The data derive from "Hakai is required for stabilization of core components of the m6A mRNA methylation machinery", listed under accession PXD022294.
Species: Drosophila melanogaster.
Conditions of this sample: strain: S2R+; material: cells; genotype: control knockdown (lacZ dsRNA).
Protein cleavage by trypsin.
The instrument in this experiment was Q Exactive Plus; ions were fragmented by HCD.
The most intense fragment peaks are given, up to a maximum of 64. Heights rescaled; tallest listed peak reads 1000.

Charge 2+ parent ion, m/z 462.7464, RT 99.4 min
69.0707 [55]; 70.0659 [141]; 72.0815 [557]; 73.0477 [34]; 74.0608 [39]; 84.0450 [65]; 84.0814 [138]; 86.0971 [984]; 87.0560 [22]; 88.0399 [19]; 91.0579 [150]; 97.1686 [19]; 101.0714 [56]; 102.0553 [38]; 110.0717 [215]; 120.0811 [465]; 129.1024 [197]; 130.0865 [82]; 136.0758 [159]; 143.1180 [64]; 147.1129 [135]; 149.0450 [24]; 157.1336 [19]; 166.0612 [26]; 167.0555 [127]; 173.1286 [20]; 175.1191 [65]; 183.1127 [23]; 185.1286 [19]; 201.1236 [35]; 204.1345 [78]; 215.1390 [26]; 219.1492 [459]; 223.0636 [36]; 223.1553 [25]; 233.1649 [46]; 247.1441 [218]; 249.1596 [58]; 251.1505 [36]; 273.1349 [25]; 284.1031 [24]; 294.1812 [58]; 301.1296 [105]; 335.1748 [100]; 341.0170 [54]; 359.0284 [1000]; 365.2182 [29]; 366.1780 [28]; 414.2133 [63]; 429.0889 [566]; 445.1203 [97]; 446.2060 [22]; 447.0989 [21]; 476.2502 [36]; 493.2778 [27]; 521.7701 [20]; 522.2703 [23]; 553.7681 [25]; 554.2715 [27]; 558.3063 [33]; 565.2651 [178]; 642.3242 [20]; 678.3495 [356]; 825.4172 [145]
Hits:
* VFITEMGK, firm, 99%
Modified residues: none; Elemental formula: C42H69N9O12S; Theoretical neutral mass: 923.4786 Da; Precursor mass error: -0.4 ppm; Protein's organism: Drosophila melanogaster; Order not shown by the fragments: T4-E5
Peak annotations:
72.0815 → imm. V
74.0608 → imm. T
84.0450 → imm. E-H2O
84.0814 → imm. K-NH3
86.0971 → imm. L/I
102.0553 → imm. E
120.0811 → imm. F
129.1024 → y1-H2O
130.0865 → y1-NH3
147.1129 → y1
204.1345 → y2
215.1390 → int(IT)
219.1492 → a2
247.1441 → b2
335.1748 → y3
446.2060 → y4-H2O
565.2651 → y5
678.3495 → y6
825.4172 → y7